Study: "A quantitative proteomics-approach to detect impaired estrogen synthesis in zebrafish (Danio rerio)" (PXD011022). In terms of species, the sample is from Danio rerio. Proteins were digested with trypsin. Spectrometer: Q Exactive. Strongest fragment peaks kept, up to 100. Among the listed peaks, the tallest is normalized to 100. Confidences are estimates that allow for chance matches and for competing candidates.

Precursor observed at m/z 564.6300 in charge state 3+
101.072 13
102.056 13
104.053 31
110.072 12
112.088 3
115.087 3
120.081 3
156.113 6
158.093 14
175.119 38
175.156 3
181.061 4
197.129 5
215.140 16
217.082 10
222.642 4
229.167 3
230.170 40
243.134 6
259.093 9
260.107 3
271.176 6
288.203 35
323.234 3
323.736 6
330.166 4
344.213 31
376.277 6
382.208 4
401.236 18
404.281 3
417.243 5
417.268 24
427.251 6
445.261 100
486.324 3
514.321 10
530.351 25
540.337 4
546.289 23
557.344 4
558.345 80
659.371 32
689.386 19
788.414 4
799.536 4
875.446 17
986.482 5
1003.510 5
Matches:
* (tmt)-NTLMQSEIEELR: confident
Molecular formula: C68[13C]4H123N18[15N]O25S
Theoretical neutral mass: 1690.8763 Da
Precursor error: -4.8 ppm
Explained intensity: 86%
Backbone bonds with an ion: 11 of 11
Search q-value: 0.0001
Order taken from the database: none
Labelled peaks: b_2 (445.261) | b_3 (558.345) | cleaved tag (230.170) | y_1 (175.119) | y_2 (288.203) | y_5 (659.371) | b_1 (344.213) | M immonium (104.053) | a_3 (530.351) | a_2 (417.268) | y_4 (546.289) | b_4 (689.386) | y_7 (875.446) | int TL (215.140) | y_1-NH3 (158.093) | E immonium (102.056) | Q immonium (101.072) | int SE (217.082) | int EE (259.093) | y_2-NH3 (271.176) | int EI (243.134) | b_2-H2O (427.251) | y_8 (1003.510) | int TL-H2O (197.129) | y_8-NH3 (986.482) | y_3 (417.243) | y_6 (788.414) | int SEI (330.166) | b_3-H2O (540.337) | int MQ (260.107) | R-NH3 immonium (112.088)